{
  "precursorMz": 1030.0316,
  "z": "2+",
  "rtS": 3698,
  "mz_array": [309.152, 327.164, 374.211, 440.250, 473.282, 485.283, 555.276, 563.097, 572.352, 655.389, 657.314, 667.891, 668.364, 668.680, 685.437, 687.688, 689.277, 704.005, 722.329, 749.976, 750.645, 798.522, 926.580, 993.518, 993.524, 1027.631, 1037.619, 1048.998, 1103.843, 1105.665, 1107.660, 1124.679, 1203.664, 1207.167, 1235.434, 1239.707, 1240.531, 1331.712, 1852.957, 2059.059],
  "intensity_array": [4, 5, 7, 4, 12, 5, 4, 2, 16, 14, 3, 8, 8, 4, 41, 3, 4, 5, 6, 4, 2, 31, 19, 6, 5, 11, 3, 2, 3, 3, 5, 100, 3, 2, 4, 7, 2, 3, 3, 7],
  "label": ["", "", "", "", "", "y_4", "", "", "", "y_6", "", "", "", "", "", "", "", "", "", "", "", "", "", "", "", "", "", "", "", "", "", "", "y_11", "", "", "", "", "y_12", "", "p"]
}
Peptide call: NNSDLALQYGNTLGINPVR
P(correct): 0.60
Observed mass: 2058.049 Da

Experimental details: Source species: Cuniculiplasma divulgatum. The study asks how the acidophilic archaeon Cuniculiplasma divulgatum responds to a short cold shock. Triplicate exponential cultures grown at 37 °C were split; one half was placed at 0 °C for 3 h while the other half stayed at 37 °C, and intracellular proteomes were compared by label-free quantification. Conditions of this sample: strain: S5 (JCM 30642T); material: cells; medium: modified DSMZ medium 88. Digestion: trypsin.